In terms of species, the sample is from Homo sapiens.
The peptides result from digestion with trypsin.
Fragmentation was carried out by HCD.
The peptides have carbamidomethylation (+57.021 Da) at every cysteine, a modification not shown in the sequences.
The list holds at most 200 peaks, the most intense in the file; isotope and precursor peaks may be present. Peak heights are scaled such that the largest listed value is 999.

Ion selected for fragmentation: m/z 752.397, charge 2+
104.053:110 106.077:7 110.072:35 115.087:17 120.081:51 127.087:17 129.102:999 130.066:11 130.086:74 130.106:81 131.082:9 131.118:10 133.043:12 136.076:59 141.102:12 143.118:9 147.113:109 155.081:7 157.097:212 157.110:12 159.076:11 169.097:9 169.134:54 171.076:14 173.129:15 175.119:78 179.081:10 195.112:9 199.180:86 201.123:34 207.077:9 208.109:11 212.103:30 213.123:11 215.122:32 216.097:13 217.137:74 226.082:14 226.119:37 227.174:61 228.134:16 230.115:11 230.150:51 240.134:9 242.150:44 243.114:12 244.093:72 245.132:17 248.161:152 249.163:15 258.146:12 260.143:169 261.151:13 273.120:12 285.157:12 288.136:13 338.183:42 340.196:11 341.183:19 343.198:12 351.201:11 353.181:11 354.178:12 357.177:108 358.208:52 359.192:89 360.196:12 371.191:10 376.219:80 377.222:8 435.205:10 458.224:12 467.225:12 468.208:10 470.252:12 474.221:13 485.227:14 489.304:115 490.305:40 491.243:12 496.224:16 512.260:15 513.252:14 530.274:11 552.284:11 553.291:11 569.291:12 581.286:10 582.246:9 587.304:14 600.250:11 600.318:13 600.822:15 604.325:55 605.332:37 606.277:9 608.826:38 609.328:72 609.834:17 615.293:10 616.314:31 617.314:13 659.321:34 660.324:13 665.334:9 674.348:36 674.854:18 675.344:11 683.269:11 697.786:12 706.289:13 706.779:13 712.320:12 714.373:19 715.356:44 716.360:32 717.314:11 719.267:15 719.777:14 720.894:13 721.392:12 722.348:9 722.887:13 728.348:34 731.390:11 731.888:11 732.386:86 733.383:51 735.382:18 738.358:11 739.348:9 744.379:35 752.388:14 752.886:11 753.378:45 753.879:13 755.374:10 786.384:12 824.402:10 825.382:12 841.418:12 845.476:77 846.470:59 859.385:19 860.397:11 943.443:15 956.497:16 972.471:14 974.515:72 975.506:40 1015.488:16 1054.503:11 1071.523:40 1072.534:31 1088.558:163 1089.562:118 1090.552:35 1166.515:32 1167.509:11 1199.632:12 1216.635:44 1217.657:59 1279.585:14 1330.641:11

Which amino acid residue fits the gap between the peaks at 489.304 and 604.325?
The spacing comes out at 115.021. That corresponds to aspartate (D), residue mass 115.027.

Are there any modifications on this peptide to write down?
Yes: carbamylation on the N-terminus.

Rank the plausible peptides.
[+43.0058]-IMKNEIQDLQTK [99%]

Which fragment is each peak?
M immonium = 104.053, a1 = 129.102, y1-NH3 = 130.086, a1 13C = 130.106, y1 = 147.113, b1 = 157.097, internal-QT-H2O = 212.103, internal-NE-CO = 216.097, internal-NE-H2O = 226.082, internal-QT = 230.115, y2-H2O = 230.150, internal-IQ = 242.150, internal-NE = 244.093, y2 = 248.161, y2 13C = 249.163, a2 = 260.143, b2 = 288.136, internal-LQT = 343.198, internal-EIQ-H2O = 353.181, internal-NEI = 357.177, y3-H2O = 358.208, y3-NH3 = 359.192, y3-NH3 13C = 360.196, internal-EIQ = 371.191, y3 = 376.219, y3 13C = 377.222, internal-DLQT = 458.224, y4 = 489.304, y4 13C = 490.305, b4-H2O = 512.260, b4-NH3 = 513.252, b4 = 530.274, y5-NH3 = 587.304, y10-NH3++ = 600.318, y10-NH3++ 13C = 600.822, y5 = 604.325, y5 13C = 605.332, y10++ = 608.826, b5 = 659.321, b5 13C = 660.324, y11-H2O++ = 665.334, y11++ = 674.348, y11++ 13C = 674.854, y6-H2O = 714.373, y6-NH3 = 715.356, y6-NH3 13C = 716.360, y6 = 732.386, y6 13C = 733.383, b6-NH3 = 755.374, y7 = 845.476, y8-H2O = 956.497, y8 = 974.515, b8 = 1015.488, y9-NH3 = 1071.523, y9-NH3 13C = 1072.534, y9 = 1088.558, y9 13C = 1089.562, y10-NH3 = 1199.632, y10 = 1216.635

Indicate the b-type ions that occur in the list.
b1, b2, b4, b5 and b8.

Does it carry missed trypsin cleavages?
1 skipped, after K3.

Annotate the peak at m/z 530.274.
Assignment for m/z 530.274: b4, i.e. the first 4 residues (IMKN), charge 1+.

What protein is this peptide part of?
Guanylate-binding protein 1 (GBP1, P32455), residues 571 to 582.